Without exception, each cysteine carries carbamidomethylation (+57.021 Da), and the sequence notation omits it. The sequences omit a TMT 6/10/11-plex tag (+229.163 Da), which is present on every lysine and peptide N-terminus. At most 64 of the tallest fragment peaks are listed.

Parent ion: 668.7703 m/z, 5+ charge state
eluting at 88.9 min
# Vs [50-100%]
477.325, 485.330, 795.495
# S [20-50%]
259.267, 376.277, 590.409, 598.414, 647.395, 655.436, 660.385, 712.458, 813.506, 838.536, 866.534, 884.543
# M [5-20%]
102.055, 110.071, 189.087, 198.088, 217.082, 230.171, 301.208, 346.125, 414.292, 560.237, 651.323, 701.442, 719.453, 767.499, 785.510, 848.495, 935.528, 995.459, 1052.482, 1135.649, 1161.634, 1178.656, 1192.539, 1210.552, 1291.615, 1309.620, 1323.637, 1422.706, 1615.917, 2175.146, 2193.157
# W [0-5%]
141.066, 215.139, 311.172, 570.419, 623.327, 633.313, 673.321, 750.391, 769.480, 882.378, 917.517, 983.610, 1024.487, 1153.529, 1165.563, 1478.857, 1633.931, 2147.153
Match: ALAIGGTAVGTGINAHPEFGELVSEEITK (secure)
PTMs: only the fixed ones | Molecular formula: C143[13C]8H245N35[15N]2O47 | Protein: Fumarate hydratase class II (fumC, P07343) | Protein's organism: Bacillus subtilis | Residues whose order the peaks leave open: G10-H16, P17-E21, L22-V23
Peak annotations:
ion	m/z
Imm-E	102.055
Imm-H	110.071
int SE-CO	189.087
int IT	215.139
int SE	217.082
cleaved tag	230.171
b1	301.208
int SEE	346.125
y1	376.277
b2	414.292
y2	477.325
b3	485.330
int PEFGE	560.237
a4	570.419
y3	590.409
b4	598.414
b5	655.436
int PEFGEL	673.321
y4-H2O	701.442
b6	712.458
y4	719.453
a7	785.510
b7-H2O	795.495
b7	813.506
y5	848.495
b8-H2O	866.534
b8	884.543
y6-H2O	917.517
y6	935.528
b9	983.610
b15-H2O	1478.857
b16-H2O	1615.917
b16	1633.931
b21-H2O	2175.146
b21	2193.157

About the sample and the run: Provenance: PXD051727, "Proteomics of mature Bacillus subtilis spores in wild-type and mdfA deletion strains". Taxonomy: Bacillus subtilis PY79. Proteins were digested with trypsin. What were the spectra measured on? Orbitrap Fusion.